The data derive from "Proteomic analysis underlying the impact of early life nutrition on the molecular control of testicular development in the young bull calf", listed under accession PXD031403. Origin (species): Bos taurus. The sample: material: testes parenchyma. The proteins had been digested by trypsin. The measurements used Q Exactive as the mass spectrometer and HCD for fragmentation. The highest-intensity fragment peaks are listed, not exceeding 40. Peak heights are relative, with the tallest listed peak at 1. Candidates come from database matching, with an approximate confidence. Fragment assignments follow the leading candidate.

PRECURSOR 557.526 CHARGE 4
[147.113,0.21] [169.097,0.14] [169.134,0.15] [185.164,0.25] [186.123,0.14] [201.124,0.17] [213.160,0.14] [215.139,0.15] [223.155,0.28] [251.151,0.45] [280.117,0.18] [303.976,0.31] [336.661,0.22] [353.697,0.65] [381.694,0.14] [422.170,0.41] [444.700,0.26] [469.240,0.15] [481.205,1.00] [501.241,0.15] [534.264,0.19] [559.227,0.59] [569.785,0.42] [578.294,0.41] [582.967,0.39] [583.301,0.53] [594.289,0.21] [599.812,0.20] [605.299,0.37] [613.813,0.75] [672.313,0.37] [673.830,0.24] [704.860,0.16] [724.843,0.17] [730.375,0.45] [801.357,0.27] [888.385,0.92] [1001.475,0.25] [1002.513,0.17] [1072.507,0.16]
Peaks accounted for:
147.11,y1
201.12,int LS
223.16,a2
251.15,b2
280.12,y4++
336.66,y5++
381.69,b6-NH3++
422.17,y3
444.70,y7++
469.24,b8++
481.21,b4
501.24,y8++
534.26,b9-NH3++
559.23,y4
569.79,b10-NH3++
578.29,b10++
582.97,y15+++
583.30,y15+++ 13C
594.29,b5
605.30,b11-NH3++
613.81,b11++
672.31,y5
704.86,b13-H2O++
724.84,y13++
801.36,y6
888.39,y7
1001.48,y8
1072.51,y9
Assignment: HLDDLK(cam)GTFAALSELHC(cam)DK (prob. 0.75); other (prob. 0.25)